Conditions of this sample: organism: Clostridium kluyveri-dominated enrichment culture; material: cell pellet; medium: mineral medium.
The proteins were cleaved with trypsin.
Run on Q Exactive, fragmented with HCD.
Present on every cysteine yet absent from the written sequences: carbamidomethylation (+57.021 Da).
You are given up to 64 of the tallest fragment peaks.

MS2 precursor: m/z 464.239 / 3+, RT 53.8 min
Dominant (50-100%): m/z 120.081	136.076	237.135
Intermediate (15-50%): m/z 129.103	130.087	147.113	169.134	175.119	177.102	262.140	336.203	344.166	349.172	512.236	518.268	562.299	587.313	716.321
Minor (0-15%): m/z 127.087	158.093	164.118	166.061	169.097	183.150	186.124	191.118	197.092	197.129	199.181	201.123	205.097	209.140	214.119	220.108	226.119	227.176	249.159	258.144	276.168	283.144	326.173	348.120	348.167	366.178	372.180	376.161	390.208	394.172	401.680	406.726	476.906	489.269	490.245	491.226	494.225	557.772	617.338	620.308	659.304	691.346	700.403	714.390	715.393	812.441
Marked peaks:
120.081: imm F
136.076: imm Y
237.135: b2
129.103: y1-H2O
349.172: y3
336.203: b3
716.321: y6
512.236: y4
147.113: y1
262.140: y2
562.299: b5
177.102: internal GF-CO
130.087: y1-NH3
209.140: a2
326.173: internal VEP
714.390: b7-H2O
659.304: y5
366.178: internal HVE
205.097: internal GF
494.225: y4-H2O
348.167: internal HVE-H2O
Proposed sequence: VHVEPIGFYSDK
Match confidence: 99%
Modifications: none | Molecular formula: C65H95N15O19 | Share of listed intensity explained: 56% | Cleavages seen: 9 of 11 | Observed mass: 1389.695 Da | Order taken from the database: V1-H2, E4-P5